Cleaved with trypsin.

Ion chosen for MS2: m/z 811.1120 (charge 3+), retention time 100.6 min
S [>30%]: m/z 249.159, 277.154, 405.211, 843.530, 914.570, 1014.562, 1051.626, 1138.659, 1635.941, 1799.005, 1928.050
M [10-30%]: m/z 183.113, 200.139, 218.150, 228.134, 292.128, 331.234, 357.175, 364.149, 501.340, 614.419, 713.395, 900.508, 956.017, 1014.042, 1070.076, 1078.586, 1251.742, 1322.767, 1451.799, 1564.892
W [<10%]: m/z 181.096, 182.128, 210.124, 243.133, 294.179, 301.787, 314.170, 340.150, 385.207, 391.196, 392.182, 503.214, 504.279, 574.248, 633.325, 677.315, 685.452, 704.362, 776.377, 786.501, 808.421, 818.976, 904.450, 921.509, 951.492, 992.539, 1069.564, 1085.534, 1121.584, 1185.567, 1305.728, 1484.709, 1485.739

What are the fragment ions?
y2	218.150
y3	331.234
y5	501.340
y6	614.419
y7	685.452
y8	786.501
y9	843.530
y10	914.570
y11	1051.626
y12	1138.659
y13	1251.742
y14	1322.767
y15	1451.799
y16	1564.892
y17	1635.941
y18	1799.005
y19	1928.050
b2	277.154
b3	405.211
b4	504.279
b5	633.325
y2-H2O	200.139
y19-NH3^2	956.017
y21-NH3^2	1069.564
a2	249.159
int. QV	228.134
int. LE	243.133
int. YQ	292.128
int. ALE	314.170
int. QVE	357.175
int. EYA	364.149
int. ALEA	385.207
int. YQV	391.196
int. VEY	392.182

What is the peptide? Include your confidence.
LYQVEYALEAISHAGTAIGILAK
Assignment confidence: almost certain, 99%

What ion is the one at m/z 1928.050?
The m/z 1928.050 peak is y19, meaning the last 19 residues (EYALEAISHAGTAIGILAK), charge 1+.

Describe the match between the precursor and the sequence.
Error in ppm: -0.7 (calculated m/z 811.1126).